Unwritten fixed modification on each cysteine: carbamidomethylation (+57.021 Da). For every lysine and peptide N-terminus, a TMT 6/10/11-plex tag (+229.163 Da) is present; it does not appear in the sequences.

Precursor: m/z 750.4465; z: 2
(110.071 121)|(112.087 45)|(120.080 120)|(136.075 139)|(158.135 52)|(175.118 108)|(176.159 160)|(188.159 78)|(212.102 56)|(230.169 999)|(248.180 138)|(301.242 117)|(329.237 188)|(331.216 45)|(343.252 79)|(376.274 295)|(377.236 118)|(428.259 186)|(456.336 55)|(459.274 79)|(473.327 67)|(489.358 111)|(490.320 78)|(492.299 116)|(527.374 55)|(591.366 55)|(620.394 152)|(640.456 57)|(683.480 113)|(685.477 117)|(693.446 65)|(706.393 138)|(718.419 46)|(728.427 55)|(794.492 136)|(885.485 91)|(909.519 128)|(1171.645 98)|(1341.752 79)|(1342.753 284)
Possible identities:
#1 VYVDTGFLK 99%
Elemental formula: C66[13C]8H116N12[15N]2O18 | Error: -1.1 ppm | Matched intensity: 52% | Bond coverage: 7 of 8 | Source protein: Acid phosphatase (NEMVEDRAFT_v1g239170, A7RLP2) | Protein's organism: Nematostella vectensis | Measured neutral mass: 1498.878 Da | Order not fixed by the main ion series: G6-F7
Fragment assignments: tag ion (230.17); y1 (376.27); b1 (329.24); Imm-Y (136.08); b4 (706.39); y5 (794.49); y6 (909.52); Imm-F (120.08); a1 (301.24); b2 (492.30); y2 (489.36); y8 (1171.65); y4 (693.45); b3 (591.37)

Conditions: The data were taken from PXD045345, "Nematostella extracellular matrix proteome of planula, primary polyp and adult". Sample: Nematostella vectensis. Sample conditions: material: decellularized mesoglea (extracellular matrix). The digesting enzyme was trypsin. The mass spectrometer used for acquisition was Q Exactive.